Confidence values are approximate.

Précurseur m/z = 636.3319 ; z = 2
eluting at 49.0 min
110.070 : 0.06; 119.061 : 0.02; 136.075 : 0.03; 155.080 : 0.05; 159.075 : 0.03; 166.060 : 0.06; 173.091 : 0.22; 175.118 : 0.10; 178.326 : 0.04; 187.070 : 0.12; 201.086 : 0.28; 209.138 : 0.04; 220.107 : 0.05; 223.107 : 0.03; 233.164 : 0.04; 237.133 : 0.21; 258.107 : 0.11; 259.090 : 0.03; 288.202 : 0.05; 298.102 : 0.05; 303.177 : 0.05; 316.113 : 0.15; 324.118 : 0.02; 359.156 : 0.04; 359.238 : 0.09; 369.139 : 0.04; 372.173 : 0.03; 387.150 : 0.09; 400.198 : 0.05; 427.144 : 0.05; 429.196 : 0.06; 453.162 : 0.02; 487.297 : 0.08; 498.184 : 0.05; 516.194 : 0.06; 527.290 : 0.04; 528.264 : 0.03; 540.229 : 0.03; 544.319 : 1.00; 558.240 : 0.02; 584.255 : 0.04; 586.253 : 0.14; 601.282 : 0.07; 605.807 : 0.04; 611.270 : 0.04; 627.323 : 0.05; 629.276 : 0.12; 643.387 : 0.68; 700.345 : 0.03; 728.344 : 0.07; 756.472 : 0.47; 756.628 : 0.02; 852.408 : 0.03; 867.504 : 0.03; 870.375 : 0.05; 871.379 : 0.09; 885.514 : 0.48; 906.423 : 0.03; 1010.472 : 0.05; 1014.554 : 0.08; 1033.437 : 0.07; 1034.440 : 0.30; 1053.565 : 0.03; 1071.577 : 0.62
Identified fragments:
int EG-CO	159.075
a_2	173.091
y_1	175.118
int EG	187.070
b_2	201.086
b_3	258.107
int EE	259.090
y_2	288.202
int EGE-H2O	298.102
int EGE	316.113
a_4	359.156
y_3	359.238
b_4-H2O	369.139
int EEL	372.173
b_4	387.150
int GEEL	429.196
y_4	487.297
b_5-H2O	498.184
b_5	516.194
y_5-NH3	527.290
y_5	544.319
a_6	601.282
b_6-H2O	611.270
parent-H2O++	627.323
b_6	629.276
y_6	643.387
a_7	700.345
b_7	728.344
y_7	756.472
y_8-H2O	867.504
y_8	885.514
y_9	1014.554
y_10-H2O	1053.565
y_10	1071.577
Hits:
1. AEGEELVGQALR, confident
Modifications: none; Calculated monoisotopic mass: 1270.6517 Da; Precursor error: -2.0 ppm; Share of listed intensity explained: 76%; Backbone bonds with an ion: 10 of 11; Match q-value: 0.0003; Protein: BY PROTMAP: gi|472585138|gb|EMS22704.1| GCN5-related N-acetyltransferase (GNAT) [Rhodosporidium toruloides NP11] gi|647400097|emb|CDR45204.1| RHTO0S10e06744g1_1 [Rhodosporidium toruloides] (FGENESH: predicted gene_6.124, A0A0K3CJK4); Measured neutral mass: 1270.649 Da; Order not shown by the fragments: A1-E2
Likely also present: VHYSSMFDAGR/2 at m/z 635.29, with b_2 237.133, y_3 303.177, b_3 400.198, y_8 870.375, y_9 1033.437

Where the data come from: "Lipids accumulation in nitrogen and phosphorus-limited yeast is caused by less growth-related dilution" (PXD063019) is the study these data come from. The study's record names Yarrowia lipolytica and Rhodotorula toruloides. Experimental condition: strain: IFO0880; material: cells; method: label-free data-dependent acquisition, Orbitrap Fusion Lumos. The peptides come from proteins digested with trypsin. Fragmentation = HCD.